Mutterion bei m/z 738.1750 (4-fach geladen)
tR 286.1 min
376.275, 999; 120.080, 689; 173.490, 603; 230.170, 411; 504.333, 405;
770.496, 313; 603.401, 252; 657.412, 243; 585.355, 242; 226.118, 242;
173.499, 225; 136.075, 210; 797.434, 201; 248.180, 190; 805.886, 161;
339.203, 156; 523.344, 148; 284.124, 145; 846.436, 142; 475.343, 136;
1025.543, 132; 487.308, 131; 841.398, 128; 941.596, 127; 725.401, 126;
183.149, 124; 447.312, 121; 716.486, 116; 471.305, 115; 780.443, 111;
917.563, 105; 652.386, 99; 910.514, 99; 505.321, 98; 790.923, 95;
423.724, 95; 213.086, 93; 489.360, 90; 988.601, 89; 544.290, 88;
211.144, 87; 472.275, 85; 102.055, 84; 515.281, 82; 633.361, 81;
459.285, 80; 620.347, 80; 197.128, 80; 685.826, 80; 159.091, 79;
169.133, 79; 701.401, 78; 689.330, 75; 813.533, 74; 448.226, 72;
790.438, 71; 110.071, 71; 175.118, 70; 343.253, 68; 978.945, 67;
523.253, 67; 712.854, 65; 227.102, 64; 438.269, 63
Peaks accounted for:
- 376.275: y_1
- 504.333: y_2
- 603.401: y_3
- 716.486: y_4
- 941.596: y_6
- 343.253: b_1
- 585.355: b_3
- 797.434: b_5
- 910.514: b_6
- 1025.543: b_7
- 487.308: y_2-NH3
- 339.203: internal-LPQ
- 438.269: internal-PQLV
- 102.055: E immonium
- 230.170: cleaved tag
Best match: (+229.16)-LQNPDLDSEM(+15.99)LLALPLPQLVQK(+229.16)
Confidence: 99%
Could also be: none in contention
Molecular formula: C127[13C]8H227N29[15N]2O39S | Calculated mass: 2948.6662 Da | Intensity explained: 35% | Backbone bonds with an ion: 10 of 21 | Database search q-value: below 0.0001 | Residues the ladder does not order: Q2-N3, P4-D5, S8-L16, P17-Q18

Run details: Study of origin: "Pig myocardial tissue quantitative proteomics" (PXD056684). The analysed material came from Sus scrofa domesticus. Conditions of this sample: strain: Large White; material: myocardial tissue. For digestion, trypsin was used. Acquisition: HCD on Orbitrap Fusion.